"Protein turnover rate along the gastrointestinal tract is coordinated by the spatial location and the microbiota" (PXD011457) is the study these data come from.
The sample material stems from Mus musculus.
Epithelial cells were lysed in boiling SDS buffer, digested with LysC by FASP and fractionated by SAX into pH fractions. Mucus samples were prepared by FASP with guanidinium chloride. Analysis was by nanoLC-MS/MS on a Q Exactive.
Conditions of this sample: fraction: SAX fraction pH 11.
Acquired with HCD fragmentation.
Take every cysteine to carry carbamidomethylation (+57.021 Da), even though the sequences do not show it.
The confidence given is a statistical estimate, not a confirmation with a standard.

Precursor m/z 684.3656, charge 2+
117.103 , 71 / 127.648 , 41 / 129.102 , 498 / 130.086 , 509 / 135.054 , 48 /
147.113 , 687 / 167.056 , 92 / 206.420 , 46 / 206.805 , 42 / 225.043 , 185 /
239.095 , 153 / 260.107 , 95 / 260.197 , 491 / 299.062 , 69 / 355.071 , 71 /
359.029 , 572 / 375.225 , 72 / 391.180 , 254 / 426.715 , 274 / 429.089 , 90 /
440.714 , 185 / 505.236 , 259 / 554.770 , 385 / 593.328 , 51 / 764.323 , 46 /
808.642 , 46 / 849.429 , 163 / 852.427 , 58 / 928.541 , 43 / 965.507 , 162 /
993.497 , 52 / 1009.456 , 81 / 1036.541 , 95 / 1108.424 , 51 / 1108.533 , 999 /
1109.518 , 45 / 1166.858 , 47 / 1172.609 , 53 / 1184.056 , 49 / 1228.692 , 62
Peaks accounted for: 147.113 y1+, 260.197 y2+, 375.225 y3+, 260.107 b2+, 391.180 b7++, 440.714 b8++, 993.497 b9+, 1108.533 b10+, 554.770 b10++, 129.102 y1-H2O+, 130.086 y1-NH3+, 764.323 b7-NH3+, 965.507 a9+
Match: VCGHRGNVLDIK
Reliability: 0.99
Runners-up: none close
Modified residues: only the fixed ones | Chemical formula: C57H98N20O17S | Theoretical neutral mass: 1366.7140 Da | Precursor error: +2.0 ppm | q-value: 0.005 | Protein match: Coronin-2A (Coro2a, Q8C0P5) | Residues: 78-89 | Precursor neutral mass: 1366.717 Da